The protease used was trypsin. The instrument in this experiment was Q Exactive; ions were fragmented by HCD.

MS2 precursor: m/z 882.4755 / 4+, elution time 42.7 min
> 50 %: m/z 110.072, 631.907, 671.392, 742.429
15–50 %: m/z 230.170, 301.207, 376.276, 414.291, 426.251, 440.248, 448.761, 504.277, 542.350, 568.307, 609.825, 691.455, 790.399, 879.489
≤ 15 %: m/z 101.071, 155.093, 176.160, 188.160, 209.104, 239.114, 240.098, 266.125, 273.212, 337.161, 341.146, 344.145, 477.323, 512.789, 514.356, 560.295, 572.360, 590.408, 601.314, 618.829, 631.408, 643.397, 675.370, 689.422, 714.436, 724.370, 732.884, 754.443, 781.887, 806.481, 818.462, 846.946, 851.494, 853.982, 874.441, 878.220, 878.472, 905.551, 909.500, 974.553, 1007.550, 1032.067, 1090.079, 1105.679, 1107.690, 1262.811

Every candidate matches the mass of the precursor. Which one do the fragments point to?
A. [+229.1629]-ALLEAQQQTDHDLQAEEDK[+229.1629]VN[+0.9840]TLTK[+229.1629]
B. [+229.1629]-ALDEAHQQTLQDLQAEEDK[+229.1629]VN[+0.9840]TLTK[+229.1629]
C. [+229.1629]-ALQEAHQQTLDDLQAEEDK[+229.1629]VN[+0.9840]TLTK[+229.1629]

C, i.e. [+229.1629]-ALQEAHQQTLDDLQAEEDK[+229.1629]VN[+0.9840]TLTK[+229.1629]. The b and y ion matches total 18 for A, 18 for B and 28 for C.

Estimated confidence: 0.99
Annotation: 376.276 = y1, 477.323 = y2, 590.408 = y3, 691.455 = y4, 806.481 = y5, 905.551 = y6, 1262.811 = y7, 631.907 = y7^2, 689.422 = y8^2, 818.462 = y10^2, 853.982 = y11^2, 974.553 = y13^2, 1032.067 = y14^2, 301.207 = b1, 414.291 = b2, 542.350 = b3, 671.392 = b4, 742.429 = b5, 879.489 = b6, 440.248 = b6^2, 1007.550 = b7, 504.277 = b7^2, 568.307 = b8^2, 618.829 = b9^2, 675.370 = b10^2, 732.884 = b11^2, 790.399 = b12^2, 846.946 = b13^2, 909.500 = y12-17^2, 609.825 = b9-18^2, 724.370 = b11-17^2, 781.887 = b12-17^2, 273.212 = a1, 514.356 = a3, 643.397 = a4, 714.436 = a5, 851.494 = a6, 878.220 = p-17^4, 209.104 = internal-AH, 266.125 = internal-HQ, 337.161 = internal-AHQ, 344.145 = internal-LDD, 572.360 = internal-DK[+229.1629]V, 101.071 = imm Q, 110.072 = imm H, 230.170 = tag ion, 878.472 = p-17^4+i